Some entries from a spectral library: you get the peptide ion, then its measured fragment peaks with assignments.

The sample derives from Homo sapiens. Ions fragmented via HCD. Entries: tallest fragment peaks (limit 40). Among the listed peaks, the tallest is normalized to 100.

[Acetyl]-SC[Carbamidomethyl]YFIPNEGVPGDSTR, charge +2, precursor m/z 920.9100
120.0811	8	immonium F
129.1025	16	?
130.0867	9	?
136.0760	24	immonium Y
147.1133	11	?
161.1290	5	?
175.1199	10	y1
181.0608	7	?
199.0719	13	?
210.0264	5	?
212.1036	7	internal PN
244.0942	8	internal NE
267.1345	8	?
272.0702	13	b2-H2O
283.1438	6	?
285.1451	5	?
290.0812	34	b2
294.1818	28	?
313.1400	30	?
341.1465	5	internal PNE
344.1252	15	?
362.1354	44	?
363.2002	26	y3
384.1778	14	?
409.2088	10	?
433.2421	8	?
435.1348	11	b3-H2O
453.1448	37	b3
600.2139	10	b4
615.2750	10	y6-NH3
632.3016	47	y6
763.3757	9	?
777.3929	9	?
788.3959	14	y8
989.5459	6	?
990.5517	8	?
1111.5093	6	y11-NH3
1128.5315	100	y11
1222.6385	5	?
1241.6198	8	y12
How sure: 99%

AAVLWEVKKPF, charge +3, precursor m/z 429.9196
110.0712	6	?
115.0865	100	a2
120.0806	14	immonium F
129.1019	58	?
130.0647	8	?
132.0804	7	?
141.1017	22	?
143.0811	54	b2
143.1176	20	internal AV-CO
159.0912	46	immonium W
171.1122	19	internal AV
185.1643	43	internal VL-CO
187.0858	7	?
197.1279	10	?
201.1229	8	?
208.9525	20	?
210.9496	9	?
213.1591	16	internal VL
228.1700	20	internal VK
242.1490	10	b3
257.1963	21	internal KK
263.1381	51	y2
272.1746	18	internal LW-CO
300.1701	20	internal LW
316.1279	21	internal WE
356.2644	10	internal VKK
391.2326	20	y3
415.1955	10	internal WEV
458.7484	17	y7-NH3^2
467.2591	53	y7^2
485.3084	10	internal EVKK
519.3279	11	y4
523.8037	42	y8^2
528.2807	7	internal VLWE
573.3376	20	y9^2
608.8576	9	y10^2
618.3952	16	y5
671.3842	15	?
747.4374	23	y6
933.5170	14	y7
How sure: 99%